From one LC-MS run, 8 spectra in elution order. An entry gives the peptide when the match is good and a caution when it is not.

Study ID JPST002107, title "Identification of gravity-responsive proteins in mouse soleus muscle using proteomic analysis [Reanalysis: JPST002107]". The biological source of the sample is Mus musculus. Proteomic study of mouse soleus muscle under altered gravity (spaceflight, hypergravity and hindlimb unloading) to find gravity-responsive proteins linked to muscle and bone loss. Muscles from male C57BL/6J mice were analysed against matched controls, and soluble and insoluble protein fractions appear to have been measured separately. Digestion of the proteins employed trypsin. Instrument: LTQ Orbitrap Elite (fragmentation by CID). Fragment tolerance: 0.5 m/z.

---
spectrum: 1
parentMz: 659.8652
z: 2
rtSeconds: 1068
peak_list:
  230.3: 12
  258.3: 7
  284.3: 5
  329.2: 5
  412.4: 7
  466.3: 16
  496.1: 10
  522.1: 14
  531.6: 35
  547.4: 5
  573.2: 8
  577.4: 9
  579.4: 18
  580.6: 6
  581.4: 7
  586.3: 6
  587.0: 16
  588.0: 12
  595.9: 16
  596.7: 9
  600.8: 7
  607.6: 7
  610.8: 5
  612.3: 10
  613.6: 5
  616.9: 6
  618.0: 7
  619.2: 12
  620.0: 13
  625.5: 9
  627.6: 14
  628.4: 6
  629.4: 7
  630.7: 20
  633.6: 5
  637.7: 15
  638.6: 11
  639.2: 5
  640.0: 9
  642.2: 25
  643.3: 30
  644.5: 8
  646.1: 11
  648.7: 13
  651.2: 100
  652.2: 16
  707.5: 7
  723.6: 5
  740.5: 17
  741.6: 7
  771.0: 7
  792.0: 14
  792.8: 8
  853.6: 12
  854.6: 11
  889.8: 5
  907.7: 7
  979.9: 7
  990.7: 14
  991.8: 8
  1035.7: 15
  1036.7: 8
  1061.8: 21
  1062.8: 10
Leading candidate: [Carbamidomethyl]-TVAHIQTVQHK
Match probability: 0.70
Alternative assignments: nothing close
Ions assigned: 284.3 = y_2 | 412.4 = y_3 | 612.3 = y_5 | 740.5 = y_6 | 853.6 = y_7 | 990.7 = y_8 | 496.1 = y_8^2+ | 531.6 = y_9^2+ | 258.3 = b_2 | 329.2 = b_3 | 466.3 = b_4 | 579.4 = b_5 | 707.5 = b_6 | 907.7 = b_8 | 1035.7 = b_9 | 587.0 = b_10^2+ | 723.6 = y_6-17 | 230.3 = a_2 | 651.2 = precursor-18^2+ | 580.6 = b_5 iso1 | 741.6 = y_6 iso1 | 991.8 = y_8 iso1 | 1036.7 = b_9 iso1

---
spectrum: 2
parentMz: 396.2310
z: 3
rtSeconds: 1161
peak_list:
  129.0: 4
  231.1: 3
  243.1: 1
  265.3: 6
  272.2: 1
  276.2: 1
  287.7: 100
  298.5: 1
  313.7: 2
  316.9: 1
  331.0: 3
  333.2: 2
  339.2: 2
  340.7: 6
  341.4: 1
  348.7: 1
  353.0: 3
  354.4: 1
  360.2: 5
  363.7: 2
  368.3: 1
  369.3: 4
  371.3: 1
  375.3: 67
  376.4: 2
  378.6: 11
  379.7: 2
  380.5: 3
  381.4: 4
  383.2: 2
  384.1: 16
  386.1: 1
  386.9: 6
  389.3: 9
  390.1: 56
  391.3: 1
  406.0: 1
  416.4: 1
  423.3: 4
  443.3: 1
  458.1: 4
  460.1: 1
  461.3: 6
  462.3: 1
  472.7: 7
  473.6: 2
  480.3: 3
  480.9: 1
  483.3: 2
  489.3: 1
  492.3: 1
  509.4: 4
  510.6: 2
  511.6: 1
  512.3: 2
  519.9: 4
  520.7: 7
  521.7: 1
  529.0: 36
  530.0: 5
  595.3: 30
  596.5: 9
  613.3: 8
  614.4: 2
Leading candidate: EIVRDIK[Carbamidomethyl]EK
Match probability: 0.60
Alternative assignments: EIVRDIKE[Carbamidomethyl]K - 0.15
Ions assigned for the leading candidate: 461.3 = y_3 | 287.7 = y_4^2+ | 423.3 = y_6^2+ | 529.0 = y_8^2+ | 613.3 = b_5 | 480.3 = b_4-18 | 595.3 = b_5-18 | 390.1 = precursor-18^3+ | 462.3 = y_3 iso1 | 596.5 = b_5-18 iso1 | 614.4 = b_5 iso1

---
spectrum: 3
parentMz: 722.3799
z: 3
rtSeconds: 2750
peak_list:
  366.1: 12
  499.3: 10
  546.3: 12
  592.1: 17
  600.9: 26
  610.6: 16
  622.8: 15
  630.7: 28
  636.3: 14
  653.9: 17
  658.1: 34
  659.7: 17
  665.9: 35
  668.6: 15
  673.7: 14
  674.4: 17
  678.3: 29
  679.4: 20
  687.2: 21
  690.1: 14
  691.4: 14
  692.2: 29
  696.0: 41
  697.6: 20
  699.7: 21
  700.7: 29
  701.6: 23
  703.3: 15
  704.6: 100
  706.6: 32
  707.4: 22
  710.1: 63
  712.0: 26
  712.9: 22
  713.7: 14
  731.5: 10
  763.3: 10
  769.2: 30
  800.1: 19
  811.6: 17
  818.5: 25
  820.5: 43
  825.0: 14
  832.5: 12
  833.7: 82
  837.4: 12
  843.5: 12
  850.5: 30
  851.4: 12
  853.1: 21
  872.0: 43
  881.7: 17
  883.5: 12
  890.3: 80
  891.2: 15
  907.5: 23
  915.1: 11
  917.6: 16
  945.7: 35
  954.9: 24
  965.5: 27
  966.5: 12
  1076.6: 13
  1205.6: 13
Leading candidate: SGLQLEETSKIQSGPPHVEK at M+1
Match probability: 0.98
Alternative assignments: nothing close
PTMs: none
Calculated monoisotopic mass: 2163.1172 Da
Source protein: 5-oxoprolinase (Oplah, Q8K010)
Ions assigned: 706.6 = y_6 | 850.5 = y_8 | 653.9 = y_12^2+ | 704.6 = y_13^2+ | 769.2 = y_14^2+ | 833.7 = y_15^2+ | 890.3 = y_16^2+ | 674.4 = y_18^3+ | 499.3 = b_5 | 658.1 = b_12^2+ | 610.6 = y_11^2+ or b_6-18 | 851.4 = y_8 iso1

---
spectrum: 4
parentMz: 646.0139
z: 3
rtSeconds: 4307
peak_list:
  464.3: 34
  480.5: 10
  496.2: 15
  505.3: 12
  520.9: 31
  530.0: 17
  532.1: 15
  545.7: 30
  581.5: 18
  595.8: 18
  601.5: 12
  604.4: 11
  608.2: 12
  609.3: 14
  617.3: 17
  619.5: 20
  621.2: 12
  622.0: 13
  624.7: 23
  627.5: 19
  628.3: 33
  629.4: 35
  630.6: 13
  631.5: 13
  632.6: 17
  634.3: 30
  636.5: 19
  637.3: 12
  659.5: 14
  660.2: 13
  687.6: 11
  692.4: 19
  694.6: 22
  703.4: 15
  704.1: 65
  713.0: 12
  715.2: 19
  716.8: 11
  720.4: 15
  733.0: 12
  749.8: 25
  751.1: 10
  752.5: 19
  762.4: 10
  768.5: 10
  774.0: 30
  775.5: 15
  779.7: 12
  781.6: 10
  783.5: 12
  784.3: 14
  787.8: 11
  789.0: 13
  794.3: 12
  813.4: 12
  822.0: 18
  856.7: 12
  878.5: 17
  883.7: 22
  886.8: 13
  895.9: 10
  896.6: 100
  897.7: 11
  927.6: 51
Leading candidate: AVEKLSVEALN[Deamidated]SLTGEFK
Match probability: 0.98
Alternative assignments: nothing close
PTMs: deamidation on N11
Calculated monoisotopic mass: 1935.0201 Da
Source protein: Creatine kinase M-type (Ckm, P07310)
Ions assigned: 480.5 = y_4 | 581.5 = y_5 | 694.6 = y_6 | 781.6 = y_7 | 896.6 = y_8 | 505.3 = y_9^2+ | 883.7 = y_16^2+ | 628.3 = b_6 | 856.7 = b_8 | 927.6 = b_9 | 464.3 = b_9^2+ | 520.9 = b_10^2+ | 622.0 = b_12^2+ | 822.0 = b_16^2+ | 897.7 = y_8 iso1

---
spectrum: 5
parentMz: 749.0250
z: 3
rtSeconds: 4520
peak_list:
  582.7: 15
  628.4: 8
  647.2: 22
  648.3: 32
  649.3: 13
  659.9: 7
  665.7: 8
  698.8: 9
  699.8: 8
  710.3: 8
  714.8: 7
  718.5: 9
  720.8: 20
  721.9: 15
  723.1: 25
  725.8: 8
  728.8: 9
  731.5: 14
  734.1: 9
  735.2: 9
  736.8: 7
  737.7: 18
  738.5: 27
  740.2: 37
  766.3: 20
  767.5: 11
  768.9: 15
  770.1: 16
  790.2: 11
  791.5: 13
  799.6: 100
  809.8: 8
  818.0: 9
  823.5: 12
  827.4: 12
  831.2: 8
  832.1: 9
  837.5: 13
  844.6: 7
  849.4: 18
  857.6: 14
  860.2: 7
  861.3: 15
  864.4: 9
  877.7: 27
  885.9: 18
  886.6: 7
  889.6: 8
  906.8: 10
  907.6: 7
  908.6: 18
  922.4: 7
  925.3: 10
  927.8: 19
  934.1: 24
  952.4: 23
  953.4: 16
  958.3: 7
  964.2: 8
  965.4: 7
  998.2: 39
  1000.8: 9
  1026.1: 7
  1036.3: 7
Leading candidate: SYQLRPGTM[Oxidation]IEWGN[Deamidated]YWAR
Match probability: 0.40
Alternative assignments: SYQ[Deamidated]LRPGTM[Oxidation]IEWGNYWAR - 0.20
Ions assigned for the leading candidate: 710.3 = y_5 | 799.6 = y_13^2+ | 877.7 = y_14^2+ | 934.1 = y_15^2+ | 998.2 = y_16^2+ | 648.3 = b_5 | 740.2 = b_12^2+ | 1000.8 = b_16^2+ | 649.3 = b_5 iso1

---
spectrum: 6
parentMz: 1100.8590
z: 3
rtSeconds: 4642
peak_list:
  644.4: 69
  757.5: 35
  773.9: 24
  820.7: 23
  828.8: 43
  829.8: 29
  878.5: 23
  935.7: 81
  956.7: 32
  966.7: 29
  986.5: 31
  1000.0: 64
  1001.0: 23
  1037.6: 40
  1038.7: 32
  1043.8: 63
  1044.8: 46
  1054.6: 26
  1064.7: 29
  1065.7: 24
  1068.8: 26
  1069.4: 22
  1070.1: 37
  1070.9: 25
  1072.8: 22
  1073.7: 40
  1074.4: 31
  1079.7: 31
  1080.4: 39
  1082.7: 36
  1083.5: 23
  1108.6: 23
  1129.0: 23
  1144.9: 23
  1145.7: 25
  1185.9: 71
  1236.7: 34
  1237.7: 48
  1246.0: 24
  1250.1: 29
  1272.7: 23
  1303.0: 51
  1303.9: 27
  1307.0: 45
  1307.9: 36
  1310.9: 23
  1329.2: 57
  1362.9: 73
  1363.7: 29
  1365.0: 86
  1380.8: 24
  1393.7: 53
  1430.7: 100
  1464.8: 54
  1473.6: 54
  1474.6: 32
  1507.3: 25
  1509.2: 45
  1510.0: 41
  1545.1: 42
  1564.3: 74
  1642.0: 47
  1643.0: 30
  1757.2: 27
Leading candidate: AVLASMDNEN[Deamidated]M[Oxidation]HTPDIGGQGTTSQAIQDIIR
Match probability: 0.60
Alternative assignments: AVLASMDNENM[Oxidation]HTPDIGGQ[Deamidated]GTTSQAIQDIIR - 0.20; AVLASMDN[Deamidated]ENM[Oxidation]HTPDIGGQGTTSQAIQDIIR - 0.10
Source protein: Isocitrate dehydrogenase [NAD] subunit gamma 1, mitochondrial (Idh3g, P70404)
Ions assigned for the leading candidate: 828.8 = y_7 | 956.7 = y_8 | 1043.8 = y_9 | 1144.9 = y_10 | 1246.0 = y_11 | 1303.0 = y_12 | 1545.1 = y_15 | 935.7 = y_18^2+ | 986.5 = y_19^2+ | 1185.9 = y_22^2+ | 1365.0 = y_25^2+ | 1000.0 = b_19^2+ | 1272.7 = b_25^2+ | 1329.2 = b_26^2+ | 1507.3 = b_29^2+ | 820.7 = y_16-18^2+ | 1044.8 = y_9 iso1 | 1303.9 = y_12 iso1

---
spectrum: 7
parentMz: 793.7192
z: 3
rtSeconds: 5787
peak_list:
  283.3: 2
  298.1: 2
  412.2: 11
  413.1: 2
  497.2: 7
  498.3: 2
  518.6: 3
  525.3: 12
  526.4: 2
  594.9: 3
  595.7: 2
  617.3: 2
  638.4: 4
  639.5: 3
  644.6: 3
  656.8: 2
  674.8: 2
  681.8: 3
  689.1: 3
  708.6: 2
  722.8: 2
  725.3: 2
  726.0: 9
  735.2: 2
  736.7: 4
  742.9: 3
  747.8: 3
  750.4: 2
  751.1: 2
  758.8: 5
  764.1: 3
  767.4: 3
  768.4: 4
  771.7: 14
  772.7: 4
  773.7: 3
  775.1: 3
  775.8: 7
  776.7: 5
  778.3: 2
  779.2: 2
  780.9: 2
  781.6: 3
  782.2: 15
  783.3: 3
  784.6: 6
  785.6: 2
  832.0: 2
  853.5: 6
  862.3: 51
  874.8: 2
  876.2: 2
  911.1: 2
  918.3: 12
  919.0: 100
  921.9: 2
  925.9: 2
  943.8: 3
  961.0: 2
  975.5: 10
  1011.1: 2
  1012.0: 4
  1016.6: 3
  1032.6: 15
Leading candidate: EWNILC[Carbamidomethyl]ITDVVYN[Deamidated]HTATNSK
Match probability: 0.45
Alternative assignments: EWNILC[Carbamidomethyl]ITDVVYNHTATN[Deamidated]SK - 0.10; EWNILC[Carbamidomethyl]ITDVVYNHTATNSK at M+1 - 0.05
Ions assigned for the leading candidate: 726.0 = y_13^2+ | 782.2 = y_14^2+ | 862.3 = y_15^2+ | 919.0 = y_16^2+ | 975.5 = y_17^2+ | 1032.6 = y_18^2+ | 298.1 = b_2-18 | 412.2 = b_3-18 | 525.3 = b_4-18 | 638.4 = b_5-18 | 526.4 = b_4-18 iso1

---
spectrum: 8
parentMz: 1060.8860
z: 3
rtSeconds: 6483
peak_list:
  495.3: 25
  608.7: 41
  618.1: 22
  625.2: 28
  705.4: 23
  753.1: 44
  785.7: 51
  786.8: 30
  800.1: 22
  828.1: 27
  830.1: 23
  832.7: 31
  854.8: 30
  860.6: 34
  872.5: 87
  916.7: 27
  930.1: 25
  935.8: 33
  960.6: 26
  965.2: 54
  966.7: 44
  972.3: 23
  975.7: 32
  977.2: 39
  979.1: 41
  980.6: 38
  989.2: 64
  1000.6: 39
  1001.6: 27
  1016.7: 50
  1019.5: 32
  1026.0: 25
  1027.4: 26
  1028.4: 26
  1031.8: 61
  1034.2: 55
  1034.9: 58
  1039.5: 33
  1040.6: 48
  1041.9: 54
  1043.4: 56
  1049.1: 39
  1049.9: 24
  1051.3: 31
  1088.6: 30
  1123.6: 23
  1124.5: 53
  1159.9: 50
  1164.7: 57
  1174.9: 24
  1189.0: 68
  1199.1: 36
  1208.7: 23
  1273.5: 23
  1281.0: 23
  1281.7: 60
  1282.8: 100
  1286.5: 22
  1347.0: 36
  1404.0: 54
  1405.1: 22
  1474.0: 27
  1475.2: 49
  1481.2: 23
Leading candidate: VFQDKDAMLNAAFALAADISSKSPVAVQGSK at M+1
Match probability: 0.45
Alternative assignments: nothing close
Ions assigned: 785.7 = y_8 | 872.5 = y_9 | 1000.6 = y_10 | 1123.6 = y_23^2+ | 1281.7 = y_26^2+ | 1286.5 = b_12-18 | 705.4 = a_6 or y_22-18^3+ | 1474.0 = b_29^2+ or y_15 | 786.8 = y_8 iso1 | 1001.6 = y_10 iso1